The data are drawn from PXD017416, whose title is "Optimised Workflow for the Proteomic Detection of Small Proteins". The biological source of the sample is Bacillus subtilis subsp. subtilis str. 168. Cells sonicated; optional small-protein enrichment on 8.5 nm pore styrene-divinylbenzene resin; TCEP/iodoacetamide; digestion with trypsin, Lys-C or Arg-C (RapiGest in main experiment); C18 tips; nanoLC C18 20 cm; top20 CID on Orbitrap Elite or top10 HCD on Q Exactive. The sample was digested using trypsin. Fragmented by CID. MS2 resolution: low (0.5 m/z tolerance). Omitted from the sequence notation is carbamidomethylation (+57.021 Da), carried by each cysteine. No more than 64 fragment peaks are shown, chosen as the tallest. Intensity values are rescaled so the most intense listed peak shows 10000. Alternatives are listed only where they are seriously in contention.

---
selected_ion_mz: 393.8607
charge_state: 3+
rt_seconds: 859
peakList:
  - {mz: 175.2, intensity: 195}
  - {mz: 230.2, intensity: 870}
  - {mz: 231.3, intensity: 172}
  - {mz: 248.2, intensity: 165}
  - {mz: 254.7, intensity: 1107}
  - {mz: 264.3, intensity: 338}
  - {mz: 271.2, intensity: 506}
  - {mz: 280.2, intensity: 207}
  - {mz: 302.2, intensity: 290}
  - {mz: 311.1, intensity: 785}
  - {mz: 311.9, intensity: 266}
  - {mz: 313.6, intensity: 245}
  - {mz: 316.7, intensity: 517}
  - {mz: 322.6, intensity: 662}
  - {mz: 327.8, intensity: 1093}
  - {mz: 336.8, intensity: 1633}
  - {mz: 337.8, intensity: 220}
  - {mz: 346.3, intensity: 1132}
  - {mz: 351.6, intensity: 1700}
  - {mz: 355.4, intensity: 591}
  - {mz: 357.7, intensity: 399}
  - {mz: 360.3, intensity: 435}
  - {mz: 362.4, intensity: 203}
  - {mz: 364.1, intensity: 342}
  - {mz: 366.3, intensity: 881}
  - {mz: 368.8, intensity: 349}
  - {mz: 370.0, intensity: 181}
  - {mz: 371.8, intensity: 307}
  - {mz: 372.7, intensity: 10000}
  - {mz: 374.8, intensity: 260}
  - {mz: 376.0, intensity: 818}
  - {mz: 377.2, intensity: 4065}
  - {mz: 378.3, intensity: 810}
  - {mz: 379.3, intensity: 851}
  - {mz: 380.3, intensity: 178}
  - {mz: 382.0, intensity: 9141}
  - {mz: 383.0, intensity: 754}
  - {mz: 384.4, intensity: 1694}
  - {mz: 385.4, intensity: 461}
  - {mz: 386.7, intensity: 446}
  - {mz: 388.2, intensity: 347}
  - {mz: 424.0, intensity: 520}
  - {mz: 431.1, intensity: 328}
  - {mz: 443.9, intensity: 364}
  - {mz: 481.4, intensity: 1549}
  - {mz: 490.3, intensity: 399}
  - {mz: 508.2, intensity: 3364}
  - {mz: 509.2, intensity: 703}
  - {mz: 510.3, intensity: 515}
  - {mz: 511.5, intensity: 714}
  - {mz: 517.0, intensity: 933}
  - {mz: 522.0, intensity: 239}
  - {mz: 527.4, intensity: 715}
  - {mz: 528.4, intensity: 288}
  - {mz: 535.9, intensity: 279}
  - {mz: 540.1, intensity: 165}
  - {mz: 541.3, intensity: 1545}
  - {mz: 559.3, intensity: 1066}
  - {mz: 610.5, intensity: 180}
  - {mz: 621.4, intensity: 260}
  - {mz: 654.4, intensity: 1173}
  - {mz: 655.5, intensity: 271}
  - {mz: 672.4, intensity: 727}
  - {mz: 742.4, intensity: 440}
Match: ERSADLMTEK (98%)
Elemental formula: C47H82N14O19S
Explained intensity: 32%
Bonds covered: 4 of 9
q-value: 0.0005
Protein's organism: Bacillus subtilis
Observed mass: 1178.560 Da
Order taken from the database: E1-A4, T8-K10
Peak labels: y4++ 254.7, b5++ 280.2, b6-H2O++ 327.8, b6++ 336.8, y6++ 368.8, y3 377.2, y3 isotope 378.3, y4-H2O 490.3, y4 508.2, y4 isotope 509.2, y9-H2O++ or b9++ 517.0, b5-H2O 541.3, b5 559.3, y5 621.4, b6-H2O 654.4, b6-H2O isotope 655.5, b6 672.4